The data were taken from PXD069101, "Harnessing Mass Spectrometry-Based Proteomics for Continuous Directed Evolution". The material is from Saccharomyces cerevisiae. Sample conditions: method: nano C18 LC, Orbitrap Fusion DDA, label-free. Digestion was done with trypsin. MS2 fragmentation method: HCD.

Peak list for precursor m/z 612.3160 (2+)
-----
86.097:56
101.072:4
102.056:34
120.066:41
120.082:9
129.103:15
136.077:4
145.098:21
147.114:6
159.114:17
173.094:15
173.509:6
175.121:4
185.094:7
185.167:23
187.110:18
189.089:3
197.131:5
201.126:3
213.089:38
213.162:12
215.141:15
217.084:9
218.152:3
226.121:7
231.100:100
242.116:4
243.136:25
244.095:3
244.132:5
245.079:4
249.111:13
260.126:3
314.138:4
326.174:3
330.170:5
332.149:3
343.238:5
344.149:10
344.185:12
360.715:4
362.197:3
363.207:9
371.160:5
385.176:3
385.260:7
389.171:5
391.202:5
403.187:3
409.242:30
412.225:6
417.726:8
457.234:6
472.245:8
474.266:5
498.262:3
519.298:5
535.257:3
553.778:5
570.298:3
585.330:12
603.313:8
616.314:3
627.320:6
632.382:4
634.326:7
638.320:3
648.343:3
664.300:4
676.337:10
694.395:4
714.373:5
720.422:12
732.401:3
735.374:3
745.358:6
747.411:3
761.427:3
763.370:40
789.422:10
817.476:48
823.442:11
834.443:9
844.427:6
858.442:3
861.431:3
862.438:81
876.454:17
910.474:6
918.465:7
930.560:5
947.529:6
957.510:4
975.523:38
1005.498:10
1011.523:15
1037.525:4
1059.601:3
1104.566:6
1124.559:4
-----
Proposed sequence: VSGFKDEVLET
Probability correct: 99%
Modifications: none
Theoretical neutral mass: 1222.6081 Da
Error: +7.6 ppm
Share of listed intensity explained: 59%
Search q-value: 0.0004
Source protein: Small ribosomal subunit protein eS1B (RPS1B, P23248)
Protein positions: 244-254
Organism: Saccharomyces cerevisiae
Neutral mass: 1222.617 Da
Order not fixed by the main ion series: none
Peak identities: {"y1": 120.066, "y2": 249.111, "y3": 362.197, "y9": 1037.525, "y10": 1124.559, "b2": 187.110, "b3": 244.132, "b4": 391.202, "b5": 519.298, "b6": 634.326, "b7": 763.370, "b8": 862.438, "b9": 975.523, "b10": 1104.566, "y1-H2O": 102.056, "y2-H2O": 231.100, "y3-H2O": 344.185, "y10-H2O^2+": 553.778, "b3-H2O": 226.121, "b6-H2O": 616.314, "b7-H2O": 745.358, "b8-H2O": 844.427, "b9-H2O": 957.510, "a2": 159.114, "a4": 363.207, "a7": 735.374, "a8": 834.443, "a9": 947.529, "parent-H2O^2+": 603.313, "int(VL-CO)": 185.167, "int(VL)": 213.162, "int(LE-CO)": 215.141, "int(DE-CO)": 217.084, "int(LE)": 243.136, "int(DE)": 245.079, "int(DEV)": 344.149, "int(DEVL)": 457.234, "int(KDEV)": 472.245, "Imm-L/I": 86.097, "Imm-F": 120.082}